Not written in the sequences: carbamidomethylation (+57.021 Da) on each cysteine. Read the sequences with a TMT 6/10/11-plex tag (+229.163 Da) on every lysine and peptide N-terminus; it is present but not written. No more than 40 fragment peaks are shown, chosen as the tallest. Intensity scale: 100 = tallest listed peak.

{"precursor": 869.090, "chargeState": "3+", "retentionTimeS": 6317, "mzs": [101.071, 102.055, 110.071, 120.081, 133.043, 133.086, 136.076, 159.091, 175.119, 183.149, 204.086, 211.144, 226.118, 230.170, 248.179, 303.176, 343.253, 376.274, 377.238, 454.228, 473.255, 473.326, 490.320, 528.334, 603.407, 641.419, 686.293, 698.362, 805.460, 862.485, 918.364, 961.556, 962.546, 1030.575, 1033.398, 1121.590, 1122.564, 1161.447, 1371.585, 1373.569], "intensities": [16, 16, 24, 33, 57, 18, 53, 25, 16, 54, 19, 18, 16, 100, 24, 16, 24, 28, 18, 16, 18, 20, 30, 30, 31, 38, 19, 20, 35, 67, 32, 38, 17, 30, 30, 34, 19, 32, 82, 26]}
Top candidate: FLLSDGVCIPIQDCGCTHAGR, near certain, 99%
Modified residues: only the fixed ones
Molecular formula: C107[13C]4H178N31[15N]O34S3
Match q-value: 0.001
Organism: Equus caballus
Measured neutral mass: 2604.248 Da
Residues the ladder does not order: S4-D5, P10-I11, C14-H18, A19-G20
Peak labels:
  175.119 y1 +R
  303.176 y3 +AG
  918.364 y8
  1033.398 y9 +D
  1161.447 y10 +Q
  1371.585 y12 +PI
  686.293 y12++
  377.238 b1 +F
  490.320 b2 +L
  603.407 b3 +L
  805.460 b5 +SD
  862.485 b6 +G
  961.556 b7 +V
  1121.590 b8 +C
  183.149 int(IP-CO)
  211.144 int(IP)
  454.228 int(PIQD)
  101.071 immonium Q
  110.071 immonium H
  120.081 immonium F
  133.043 immonium C(cam)
  230.170 whole tag

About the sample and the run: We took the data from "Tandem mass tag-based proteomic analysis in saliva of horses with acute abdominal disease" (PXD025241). Sample source (organism): Equus caballus. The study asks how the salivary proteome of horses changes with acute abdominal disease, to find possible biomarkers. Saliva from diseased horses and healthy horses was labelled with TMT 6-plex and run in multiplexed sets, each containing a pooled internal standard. Experimental condition: material: saliva; mixed conditions: acute abdominal disease and healthy horses with pooled internal standard. Digestion: trypsin. Run on Q Exactive Plus.